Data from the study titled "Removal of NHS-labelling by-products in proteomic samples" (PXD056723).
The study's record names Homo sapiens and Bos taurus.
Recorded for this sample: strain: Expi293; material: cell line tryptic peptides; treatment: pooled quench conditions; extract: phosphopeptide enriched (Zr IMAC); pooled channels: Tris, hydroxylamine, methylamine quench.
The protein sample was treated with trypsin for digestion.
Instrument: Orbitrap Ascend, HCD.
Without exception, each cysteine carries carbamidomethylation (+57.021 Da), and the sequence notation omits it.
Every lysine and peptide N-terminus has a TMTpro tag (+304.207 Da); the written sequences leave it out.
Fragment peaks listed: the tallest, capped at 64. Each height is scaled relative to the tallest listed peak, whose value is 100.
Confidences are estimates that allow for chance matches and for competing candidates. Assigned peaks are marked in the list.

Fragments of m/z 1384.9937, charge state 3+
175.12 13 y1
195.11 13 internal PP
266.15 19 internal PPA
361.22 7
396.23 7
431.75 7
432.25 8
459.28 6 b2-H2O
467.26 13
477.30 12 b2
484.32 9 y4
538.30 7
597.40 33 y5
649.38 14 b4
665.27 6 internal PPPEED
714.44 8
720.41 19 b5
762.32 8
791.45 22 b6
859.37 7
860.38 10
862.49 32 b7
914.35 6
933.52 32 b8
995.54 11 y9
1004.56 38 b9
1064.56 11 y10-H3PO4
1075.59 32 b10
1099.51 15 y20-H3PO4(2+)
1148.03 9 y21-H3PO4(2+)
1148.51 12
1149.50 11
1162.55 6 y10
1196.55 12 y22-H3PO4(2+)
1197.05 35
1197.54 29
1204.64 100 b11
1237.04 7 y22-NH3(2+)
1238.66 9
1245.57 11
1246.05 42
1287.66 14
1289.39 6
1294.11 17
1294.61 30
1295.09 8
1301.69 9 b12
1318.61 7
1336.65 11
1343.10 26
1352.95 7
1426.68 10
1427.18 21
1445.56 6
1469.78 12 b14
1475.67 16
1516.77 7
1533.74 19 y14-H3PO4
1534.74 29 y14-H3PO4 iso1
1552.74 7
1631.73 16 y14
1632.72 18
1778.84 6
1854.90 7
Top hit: TAATAAAAAAEPPAPPPPPPPEEDPEQDS(ph)GPEDLPLVR
Confidence in the match: 99%
Competing matches: none
Mods: phosphorylation on S29
Calculated monoisotopic mass: 4151.9901 Da
Precursor mass error: -7.4 ppm
Explained intensity: 55%
Bond coverage: 17 of 37
Species: Homo sapiens
Observed mass: 4151.959 Da
Residues whose order the peaks leave open: T1-A2, A3-T4, P13-A14, P15-D24, P25-D28, G30-D33, P35-V37